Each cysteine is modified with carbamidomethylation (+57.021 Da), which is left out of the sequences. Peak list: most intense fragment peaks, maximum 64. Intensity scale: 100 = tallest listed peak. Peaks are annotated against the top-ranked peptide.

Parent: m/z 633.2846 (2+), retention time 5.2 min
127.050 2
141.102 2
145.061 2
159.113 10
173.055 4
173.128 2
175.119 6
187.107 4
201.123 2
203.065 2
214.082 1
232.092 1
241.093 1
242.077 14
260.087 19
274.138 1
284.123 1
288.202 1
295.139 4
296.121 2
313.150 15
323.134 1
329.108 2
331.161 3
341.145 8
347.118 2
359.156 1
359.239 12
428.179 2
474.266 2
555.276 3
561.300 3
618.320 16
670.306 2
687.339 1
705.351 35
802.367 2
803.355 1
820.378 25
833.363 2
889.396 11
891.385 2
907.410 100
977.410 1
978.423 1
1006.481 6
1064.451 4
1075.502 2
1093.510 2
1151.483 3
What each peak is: a2 at 145.06, internal-SV-CO at 159.11, b2 at 173.06, y1 at 175.12, internal-SV at 187.11, internal-DS at 203.07, a3 at 232.09, b3-H2O at 242.08, b3 at 260.09, internal-SVS at 274.14, y2 at 288.20, a4 at 331.16, b4-H2O at 341.15, internal-SDSG at 347.12, b4 at 359.16, y3 at 359.24, b5-H2O at 428.18, y4 at 474.27, y5 at 561.30, y6 at 618.32, y7-H2O at 687.34, y7 at 705.35, y8-H2O at 802.37, y8-NH3 at 803.36, y8 at 820.38, y9-H2O at 889.40, y9 at 907.41, y10 at 1006.48, y11-H2O at 1075.50, y11 at 1093.51
Best hit: GDSVSDSGSDALR (confidence 0.99)
Modified residues: none
Chemical formula: C48H80N16O24
Precursor error: +1.2 ppm
Bond coverage: 11 of 12
Order not shown by the fragments: G1-D2

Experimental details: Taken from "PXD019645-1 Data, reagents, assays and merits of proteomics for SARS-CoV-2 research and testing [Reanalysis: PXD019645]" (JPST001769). Cleavage enzyme: trypsin. Measurements were performed with Orbitrap Fusion Lumos as the instrument.